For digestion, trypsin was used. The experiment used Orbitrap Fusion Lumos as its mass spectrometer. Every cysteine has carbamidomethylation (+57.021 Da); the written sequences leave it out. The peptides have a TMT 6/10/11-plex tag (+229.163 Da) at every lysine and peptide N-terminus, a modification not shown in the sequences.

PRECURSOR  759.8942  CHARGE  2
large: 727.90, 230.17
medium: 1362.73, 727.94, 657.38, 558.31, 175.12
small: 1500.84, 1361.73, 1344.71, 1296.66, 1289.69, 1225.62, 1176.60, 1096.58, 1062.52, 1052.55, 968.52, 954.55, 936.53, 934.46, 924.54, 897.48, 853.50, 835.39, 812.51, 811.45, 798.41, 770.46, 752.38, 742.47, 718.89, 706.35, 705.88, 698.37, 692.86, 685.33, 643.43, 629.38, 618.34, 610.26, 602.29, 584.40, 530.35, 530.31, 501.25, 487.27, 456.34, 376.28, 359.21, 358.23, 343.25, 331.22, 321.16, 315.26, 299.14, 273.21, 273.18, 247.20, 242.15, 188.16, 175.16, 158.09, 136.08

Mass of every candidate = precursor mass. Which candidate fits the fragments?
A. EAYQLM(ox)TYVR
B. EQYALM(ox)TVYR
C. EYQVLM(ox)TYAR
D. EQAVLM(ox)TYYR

Select D (EQAVLM(ox)TYYR).

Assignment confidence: high
Peak labels: 175.12 y1, 501.25 y3, 602.29 y4, 359.21 b1, 487.27 b2, 558.31 b3, 657.38 b4, 770.46 b5, 158.09 y1-NH3, 321.16 y2-NH3, 685.33 y5-CH4SO, 798.41 y6-CH4SO, 897.48 y7-CH4SO, 968.52 y8-CH4SO, 1096.58 y9-CH4SO, 853.50 b6-CH4SO, 954.55 b7-CH4SO, 331.22 a1, 530.31 a3, 629.38 a4, 742.47 a5, 727.90 p-CH4SO 2+, 136.08 imm. Y, 230.17 tag ion